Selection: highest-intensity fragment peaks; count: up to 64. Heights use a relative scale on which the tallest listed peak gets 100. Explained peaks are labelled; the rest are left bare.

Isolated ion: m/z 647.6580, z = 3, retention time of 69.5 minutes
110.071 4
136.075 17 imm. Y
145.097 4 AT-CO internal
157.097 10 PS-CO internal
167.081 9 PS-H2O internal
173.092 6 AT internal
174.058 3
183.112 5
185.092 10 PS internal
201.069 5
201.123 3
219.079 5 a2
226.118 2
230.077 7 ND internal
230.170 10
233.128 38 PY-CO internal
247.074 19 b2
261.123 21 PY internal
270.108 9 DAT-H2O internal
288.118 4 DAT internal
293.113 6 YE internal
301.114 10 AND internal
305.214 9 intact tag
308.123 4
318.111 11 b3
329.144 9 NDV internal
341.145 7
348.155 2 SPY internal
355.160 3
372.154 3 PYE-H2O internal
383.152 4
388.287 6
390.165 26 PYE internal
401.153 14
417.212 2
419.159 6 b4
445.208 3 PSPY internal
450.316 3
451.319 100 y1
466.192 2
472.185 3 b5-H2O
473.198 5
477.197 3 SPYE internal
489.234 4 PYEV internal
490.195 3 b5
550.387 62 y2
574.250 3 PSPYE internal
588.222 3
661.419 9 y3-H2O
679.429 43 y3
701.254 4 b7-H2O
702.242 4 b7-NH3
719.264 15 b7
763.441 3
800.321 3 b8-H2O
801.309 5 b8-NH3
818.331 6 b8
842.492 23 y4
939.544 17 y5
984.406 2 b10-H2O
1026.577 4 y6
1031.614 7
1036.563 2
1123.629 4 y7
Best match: MDATANDVPSPYEVK[+304.2071], 0.99
Modifications: a TMTpro tag on K15; Chemical formula: C78[13C]7H134N18[15N]2O29S; Calculated mass: 1939.9522 Da; Intensity explained: 85%; Backbone bonds with an ion: 12 of 14; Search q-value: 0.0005; Source protein: Protein disulfide-isomerase A3 (Pdia3, P27773); Residues: 434-448; Measured neutral mass: 1939.952 Da; Order not fixed by the main ion series: M1-D2, N6-D7

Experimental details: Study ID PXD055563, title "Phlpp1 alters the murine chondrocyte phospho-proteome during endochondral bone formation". The sample comes from Mus musculus. Recorded for this sample: material: chondrocytes; extract: total protein (unenriched); fraction: 11. The sample was digested using trypsin. Data were collected on Orbitrap Fusion Lumos.